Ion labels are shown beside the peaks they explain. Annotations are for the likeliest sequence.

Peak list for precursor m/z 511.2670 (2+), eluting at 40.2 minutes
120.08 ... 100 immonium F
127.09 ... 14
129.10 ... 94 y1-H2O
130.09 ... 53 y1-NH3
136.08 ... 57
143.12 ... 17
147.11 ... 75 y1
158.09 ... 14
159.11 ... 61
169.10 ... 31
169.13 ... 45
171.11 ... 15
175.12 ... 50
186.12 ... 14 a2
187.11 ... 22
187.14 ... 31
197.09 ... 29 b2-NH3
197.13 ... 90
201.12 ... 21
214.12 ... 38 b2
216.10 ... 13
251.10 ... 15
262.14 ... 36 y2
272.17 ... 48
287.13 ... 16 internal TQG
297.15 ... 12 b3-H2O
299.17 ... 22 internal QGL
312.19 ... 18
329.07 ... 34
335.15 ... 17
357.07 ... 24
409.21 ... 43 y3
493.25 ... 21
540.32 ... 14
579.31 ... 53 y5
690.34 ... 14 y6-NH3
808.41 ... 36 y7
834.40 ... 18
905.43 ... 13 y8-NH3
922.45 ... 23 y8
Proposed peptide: VNTQGLFDK - 0.99
Modified residues: none; Elemental formula: C45H72N12O15; Explained intensity: 49%; Bond coverage: 6 of 8; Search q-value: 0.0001; Protein match: Abnormal spindle-like microcephaly-associated protein homolog (Aspm, Q8CJ27); Protein positions: 3057-3065; Order taken from the database: T3-Q4, G5-L6

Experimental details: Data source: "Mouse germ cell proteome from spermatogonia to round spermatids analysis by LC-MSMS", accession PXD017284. The sample is from Mus musculus. The sample: material: male germ cells; fraction: fraction 2. enzyme=trypsin. Setup: Q Exactive HF, HCD.